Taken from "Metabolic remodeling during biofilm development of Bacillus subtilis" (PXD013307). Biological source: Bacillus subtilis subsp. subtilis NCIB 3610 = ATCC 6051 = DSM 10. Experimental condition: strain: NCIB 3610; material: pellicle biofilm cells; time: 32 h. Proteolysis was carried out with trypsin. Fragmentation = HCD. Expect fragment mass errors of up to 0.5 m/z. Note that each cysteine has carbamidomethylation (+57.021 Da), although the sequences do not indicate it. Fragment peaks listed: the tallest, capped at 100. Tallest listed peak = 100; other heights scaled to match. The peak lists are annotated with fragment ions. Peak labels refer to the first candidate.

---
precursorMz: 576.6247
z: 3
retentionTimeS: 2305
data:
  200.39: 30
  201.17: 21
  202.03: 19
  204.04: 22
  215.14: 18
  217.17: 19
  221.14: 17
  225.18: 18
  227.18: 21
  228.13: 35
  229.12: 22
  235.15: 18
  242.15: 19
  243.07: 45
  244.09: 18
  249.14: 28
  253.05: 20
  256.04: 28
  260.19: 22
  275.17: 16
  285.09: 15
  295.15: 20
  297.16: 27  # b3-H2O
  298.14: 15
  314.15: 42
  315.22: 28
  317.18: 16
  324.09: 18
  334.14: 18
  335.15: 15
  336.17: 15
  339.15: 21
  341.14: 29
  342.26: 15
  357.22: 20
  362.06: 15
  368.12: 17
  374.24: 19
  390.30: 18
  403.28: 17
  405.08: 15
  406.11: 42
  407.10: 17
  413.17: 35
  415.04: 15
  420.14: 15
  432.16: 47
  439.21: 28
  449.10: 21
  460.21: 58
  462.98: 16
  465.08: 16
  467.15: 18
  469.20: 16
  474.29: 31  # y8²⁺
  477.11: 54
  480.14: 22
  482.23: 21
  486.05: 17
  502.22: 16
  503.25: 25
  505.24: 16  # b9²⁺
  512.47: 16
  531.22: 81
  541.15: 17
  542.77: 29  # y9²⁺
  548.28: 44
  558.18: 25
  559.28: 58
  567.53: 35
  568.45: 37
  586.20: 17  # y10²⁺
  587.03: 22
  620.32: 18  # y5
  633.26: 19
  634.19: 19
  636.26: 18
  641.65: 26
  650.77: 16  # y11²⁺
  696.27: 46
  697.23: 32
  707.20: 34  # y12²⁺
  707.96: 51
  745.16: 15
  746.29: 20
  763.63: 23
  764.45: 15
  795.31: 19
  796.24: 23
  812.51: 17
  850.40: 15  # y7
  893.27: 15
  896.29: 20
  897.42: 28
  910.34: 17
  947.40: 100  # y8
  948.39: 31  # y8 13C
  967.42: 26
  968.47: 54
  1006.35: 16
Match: NSIIESHPMVLNSMR
P(correct): 90%
Formula: C72H122N22O23S2
Calculated mass: 1726.8495 Da
Matched intensity: 13%
Bonds covered: 8 of 14
Observed mass: 1726.852 Da